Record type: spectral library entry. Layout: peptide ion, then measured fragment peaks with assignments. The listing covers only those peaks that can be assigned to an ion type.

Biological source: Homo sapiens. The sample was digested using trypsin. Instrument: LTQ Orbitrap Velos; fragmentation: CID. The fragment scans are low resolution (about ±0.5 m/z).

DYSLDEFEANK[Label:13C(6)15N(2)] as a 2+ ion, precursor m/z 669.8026
251.10 (52) [a2 or y2-H2O]
279.11 (13) [b2]
340.26 (14) [y3]
348.23 (27) [b3-H2O]
366.13 (14) [b3]
461.17 (14) [b4-H2O]
469.16 (21) [y4]
530.64 (7) [y9++]
576.14 (13) [b5-H2O]
594.04 (15) [b5]
616.32 (36) [y5]
617.34 (14) [y5 iso1]
705.33 (8) [b6-H2O]
723.31 (22) [b6]
724.27 (10) [b6 iso1]
745.25 (36) [y6]
746.32 (21) [y6 iso1]
860.32 (100) [y7]
861.31 (31) [y7 iso1]
870.35 (7) [b7]
973.34 (30) [y8]
974.42 (14) [y8 iso1]
999.25 (13) [b8]
1060.33 (81) [y9]
1061.36 (39) [y9 iso1]
1070.35 (7) [b9]
ID confidence: 99%

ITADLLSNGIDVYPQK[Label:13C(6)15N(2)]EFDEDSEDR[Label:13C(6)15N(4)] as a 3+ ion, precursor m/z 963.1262
514.20 (8) [b5]
516.13 (13) [y4]
627.33 (7) [b6]
756.94 (63) [y12++]
760.20 (12) [y6]
838.50 (52) [y13++]
875.25 (8) [y7]
887.78 (13) [y14++]
1001.85 (10) [y16++]
1022.42 (20) [y8]
1023.35 (6) [y8 iso1]
1030.60 (37) [y17++]
1087.63 (44) [y18++]
1122.01 (11) [y19-H2O++]
1130.73 (64) [y19++]
1151.29 (8) [y9]
1152.35 (7) [y9 iso1]
1187.68 (100) [y20++]
1194.57 (6) [b12-H2O]
1244.40 (15) [y21++]
1287.54 (6) [y10]
1301.80 (24) [y22++]
1337.25 (50) [y23++]
1387.74 (12) [y24++]
1512.65 (9) [y12]
1513.54 (8) [y12 iso1]
ID confidence: 99%

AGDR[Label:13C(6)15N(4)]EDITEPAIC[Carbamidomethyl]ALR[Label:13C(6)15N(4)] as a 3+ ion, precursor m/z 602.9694
405.81 (44) [y7++]
499.31 (8) [b9++]
529.29 (14) [y4]
539.20 (8) [b5]
642.33 (13) [y5]
690.42 (8) [y12-H2O++]
713.37 (9) [y6]
749.33 (13) [b7-H2O]
750.33 (100) [b7-NH3]
751.33 (49) [b7-NH3 iso1]
755.45 (4) [b14++]
767.34 (8) [b7]
810.42 (28) [y7]
811.47 (9) [y7 iso1]
997.34 (15) [b9]
998.39 (7) [b9 iso1]
ID confidence: 99%

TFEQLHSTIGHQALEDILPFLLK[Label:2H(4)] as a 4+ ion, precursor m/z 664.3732
249.21 (3) [b2]
621.41 (86) [y5]
622.40 (42) [y5 iso1]
678.99 (24) [b18+++]
725.89 (5) [b13++]
734.49 (30) [y6]
735.50 (16) [y6 iso1]
782.62 (15) [b14++]
803.05 (64) [y21+++]
847.51 (16) [y7]
848.58 (3) [y7 iso1]
904.59 (100) [b16++]
961.14 (68) [b17++]
962.49 (14) [y8]
963.67 (5) [y8 iso1]
1017.77 (12) [b18++]
1091.61 (3) [y9]
ID confidence: 90%

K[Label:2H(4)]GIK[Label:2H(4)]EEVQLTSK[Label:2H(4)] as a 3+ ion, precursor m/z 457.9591
220.22 (4) [y2-H2O]
238.29 (6) [y2]
303.38 (8) [b3]
339.28 (15) [y3]
357.27 (10) [y9+++]
417.42 (5) [b4-H2O]
535.36 (11) [y9++]
562.38 (12) [y5-H2O]
563.39 (15) [y5-NH3]
580.42 (21) [y5]
620.45 (100) [y11++]
679.53 (8) [y6]
808.57 (7) [y7]
937.51 (6) [y8]
ID confidence: 99%

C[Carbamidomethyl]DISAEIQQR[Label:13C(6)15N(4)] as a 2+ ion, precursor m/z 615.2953
276.16 (37) [b2]
389.31 (31) [b3]
441.28 (44) [y3]
458.23 (17) [b4-H2O]
554.27 (44) [y4]
555.30 (19) [y4 iso1]
658.29 (16) [b6-H2O]
676.11 (16) [b6]
683.38 (70) [y5]
684.40 (19) [y5 iso1]
754.37 (49) [y6]
755.44 (24) [y6 iso1]
789.47 (15) [b7]
841.41 (100) [y7]
842.42 (56) [y7 iso1]
954.61 (28) [y8]
ID confidence: 99%